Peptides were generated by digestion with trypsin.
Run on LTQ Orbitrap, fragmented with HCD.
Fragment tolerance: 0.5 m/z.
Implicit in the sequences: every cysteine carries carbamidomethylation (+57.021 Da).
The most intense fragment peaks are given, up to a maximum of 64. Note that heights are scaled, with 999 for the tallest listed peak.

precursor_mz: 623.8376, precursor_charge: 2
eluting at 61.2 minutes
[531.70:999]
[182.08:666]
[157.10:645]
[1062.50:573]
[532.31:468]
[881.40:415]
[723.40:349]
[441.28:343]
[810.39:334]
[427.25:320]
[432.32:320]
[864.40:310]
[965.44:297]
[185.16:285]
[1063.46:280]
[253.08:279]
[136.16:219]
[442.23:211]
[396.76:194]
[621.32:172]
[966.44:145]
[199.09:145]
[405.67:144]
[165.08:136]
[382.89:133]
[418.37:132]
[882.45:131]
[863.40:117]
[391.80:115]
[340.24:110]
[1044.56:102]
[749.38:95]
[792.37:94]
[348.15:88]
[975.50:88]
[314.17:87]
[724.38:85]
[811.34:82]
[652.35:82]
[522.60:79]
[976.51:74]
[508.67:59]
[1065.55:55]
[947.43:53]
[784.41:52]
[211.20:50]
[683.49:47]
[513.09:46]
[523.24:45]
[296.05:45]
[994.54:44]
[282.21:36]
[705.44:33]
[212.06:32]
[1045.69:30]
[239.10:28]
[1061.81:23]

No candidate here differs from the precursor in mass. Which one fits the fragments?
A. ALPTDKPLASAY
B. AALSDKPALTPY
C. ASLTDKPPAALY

Answer: A
b and y ions matched: 18 for A, 3 for B and 7 for C.

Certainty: 99%
Interpreted peaks: [(136.16, "immonium Y"), (157.10, "a2"), (182.08, "y1"), (185.16, "b2"), (253.08, "y2"), (282.21, "b3"), (340.24, "y3"), (531.70, "y10^2+"), (621.32, "y6"), (705.44, "b7-H2O"), (723.40, "b7"), (724.38, "b7 iso1"), (749.38, "y7"), (864.40, "y8"), (947.43, "y9-H2O"), (965.44, "y9"), (966.44, "y9 iso1"), (994.54, "b10"), (1044.56, "y10-H2O"), (1045.69, "y10-H2O iso1"), (1062.50, "y10"), (1063.46, "y10 iso1"), (1065.55, "b11")]